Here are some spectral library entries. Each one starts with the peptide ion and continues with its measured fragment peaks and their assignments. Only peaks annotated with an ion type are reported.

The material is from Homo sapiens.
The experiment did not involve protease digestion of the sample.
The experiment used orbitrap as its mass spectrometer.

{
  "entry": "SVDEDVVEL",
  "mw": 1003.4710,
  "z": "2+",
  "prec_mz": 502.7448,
  "Mz": [72.082,84.045,86.097,88.040,102.056,132.102,159.113,169.097,187.108,199.144,201.124,215.103,217.082,229.119,243.134,245.077,261.146,284.124,302.134,314.172,342.093,344.146,360.105,413.169,431.178,459.173,528.194,546.206,617.274,627.266,645.272],
  "RelativeIntensity": [72.5,18.9,100.0,2.9,36.2,77.8,45.2,3.3,21.2,2.8,8.8,7.4,5.7,18.5,79.6,17.4,5.8,4.5,10.2,2.8,3.2,8.0,47.1,8.5,11.4,21.5,27.9,21.4,4.1,14.5,11.5],
  "ann": ["imm V","imm E-H2O","imm L/I","imm D","imm E","y1","a2","b2-H2O","b2","internal VV","internal VE-CO","internal VD","internal DE-CO","internal VE","y2-H2O","internal DE","y2","b3-H2O","b3","internal DVV","internal DED-H2O","internal VDE","internal DED","b4-H2O","b4","internal VDED","b5-H2O","b5","a6","b6-H2O","b6"]
}
Certainty: almost certain